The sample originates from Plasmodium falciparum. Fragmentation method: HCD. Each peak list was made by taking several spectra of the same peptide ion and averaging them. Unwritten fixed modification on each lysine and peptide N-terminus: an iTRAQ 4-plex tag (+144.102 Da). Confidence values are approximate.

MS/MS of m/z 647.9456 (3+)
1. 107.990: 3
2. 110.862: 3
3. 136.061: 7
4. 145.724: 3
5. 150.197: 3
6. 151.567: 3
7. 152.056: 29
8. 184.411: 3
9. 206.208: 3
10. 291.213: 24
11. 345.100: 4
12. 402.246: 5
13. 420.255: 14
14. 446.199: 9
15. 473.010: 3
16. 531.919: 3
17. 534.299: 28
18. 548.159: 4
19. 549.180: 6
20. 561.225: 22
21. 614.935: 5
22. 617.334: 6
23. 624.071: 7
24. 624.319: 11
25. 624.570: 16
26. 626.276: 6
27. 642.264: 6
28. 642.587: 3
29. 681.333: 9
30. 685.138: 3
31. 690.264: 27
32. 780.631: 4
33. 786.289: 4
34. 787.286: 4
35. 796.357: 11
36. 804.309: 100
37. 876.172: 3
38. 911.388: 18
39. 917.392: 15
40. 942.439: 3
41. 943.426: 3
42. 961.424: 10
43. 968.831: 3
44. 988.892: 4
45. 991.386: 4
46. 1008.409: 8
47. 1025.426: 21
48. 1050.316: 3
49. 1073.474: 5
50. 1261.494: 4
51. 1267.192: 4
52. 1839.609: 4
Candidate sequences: {"EGDDENINDDM(ox)NEK": 0.99}
Modifications: oxidation on M11 | Matched intensity: 67% | Bonds covered: 11 of 13
Peaks accounted for: 291.213 -> y1 +K | 420.255 -> y2 +E | 534.299 -> y3 +N | 681.333 -> y4 +M(ox) | 796.357 -> y5 +D | 911.388 -> y6 +D | 1025.426 -> y7 +N | 446.199 -> b3 +EGD | 561.225 -> b4 +D | 690.264 -> b5 +E | 804.309 -> b6 +N | 917.392 -> b7 +I | 1261.494 -> b10 +NDD | 402.246 -> y2-H2O | 617.334 -> y4-CH4SO | 961.424 -> y7-CH4SO | 1008.409 -> y7-NH3 | 787.286 -> b6-NH3 | 642.264 -> prec-NH3^3 | 345.100 -> int. NDD